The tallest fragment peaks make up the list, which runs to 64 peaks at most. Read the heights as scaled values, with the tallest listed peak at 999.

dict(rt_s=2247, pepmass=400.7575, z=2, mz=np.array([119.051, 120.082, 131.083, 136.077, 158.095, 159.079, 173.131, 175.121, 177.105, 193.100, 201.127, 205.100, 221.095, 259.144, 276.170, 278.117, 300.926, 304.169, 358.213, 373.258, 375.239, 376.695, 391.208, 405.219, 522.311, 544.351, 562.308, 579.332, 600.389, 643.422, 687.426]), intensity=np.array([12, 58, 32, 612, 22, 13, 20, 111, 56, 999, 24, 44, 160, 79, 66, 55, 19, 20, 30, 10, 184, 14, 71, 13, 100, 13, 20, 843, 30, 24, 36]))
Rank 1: LSNLVVR
Reliability: 0.90
Modified residues: none; Molecular formula: C35H65N11O10; Share of listed intensity explained: 7%; Cleavages seen: 4 of 6; Observed mass: 799.500 Da; Order not shown by the fragments: N3-L4
Annotation: 158.095 is y1-NH3, 173.131 is a2, 175.121 is y1, 201.127 is b2, 373.258 is y3, 600.389 is y5, 687.426 is y6
Looks chimeric with: GYGFVTR, charge 2, m/z 400.21; its peaks: 221.095 is b2, 276.170 is y2, 278.117 is b3, 375.239 is y3, 522.311 is y4, 579.332 is y5

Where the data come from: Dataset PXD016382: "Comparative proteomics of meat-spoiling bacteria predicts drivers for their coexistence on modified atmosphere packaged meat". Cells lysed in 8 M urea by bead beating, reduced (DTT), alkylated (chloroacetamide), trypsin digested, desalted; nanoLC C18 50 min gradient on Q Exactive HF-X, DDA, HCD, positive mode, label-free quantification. Conditions of this sample: material: bacterial cells; medium: meat simulation medium; time: exponential growth phase. Protease used: trypsin. Spectra from Q Exactive HF-X, fragmentation method HCD.